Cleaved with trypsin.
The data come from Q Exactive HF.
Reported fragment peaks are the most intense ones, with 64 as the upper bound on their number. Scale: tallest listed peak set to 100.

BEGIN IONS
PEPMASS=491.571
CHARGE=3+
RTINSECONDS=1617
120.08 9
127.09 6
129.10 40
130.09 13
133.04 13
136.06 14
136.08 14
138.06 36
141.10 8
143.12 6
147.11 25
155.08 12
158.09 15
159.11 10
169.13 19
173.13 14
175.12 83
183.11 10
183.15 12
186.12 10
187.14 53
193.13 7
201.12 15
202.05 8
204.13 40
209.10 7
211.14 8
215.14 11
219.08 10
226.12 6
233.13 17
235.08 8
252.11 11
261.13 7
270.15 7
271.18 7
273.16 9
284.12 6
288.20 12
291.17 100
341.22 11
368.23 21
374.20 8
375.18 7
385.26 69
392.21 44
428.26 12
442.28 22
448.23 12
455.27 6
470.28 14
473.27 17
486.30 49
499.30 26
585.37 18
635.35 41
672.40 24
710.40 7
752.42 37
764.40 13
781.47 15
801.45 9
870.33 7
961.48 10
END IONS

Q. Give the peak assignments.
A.
y1 +R	175.12
y2 +L	288.20
y3 +P	385.26
y3²⁺	193.13
y4 +T	486.30
y5 +V	585.37
y6 +S	672.40
y7 +E	801.45
y8 +C(+57.02)	961.48
b2 +M(+15.99)L	261.13
b3 +N	375.18
y1-NH3	158.09
y2-NH3	271.18
y3-NH3	368.23
b4-CH4SO	448.23
b7-H2O	870.33
a2	233.13
C(cam) immonium	133.04

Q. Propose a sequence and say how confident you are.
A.
- M(+15.99)LNHC(+57.02)ESVTPLR | 99%

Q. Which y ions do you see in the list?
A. y1, y2, y3, y4, y5, y6, y7 and y8.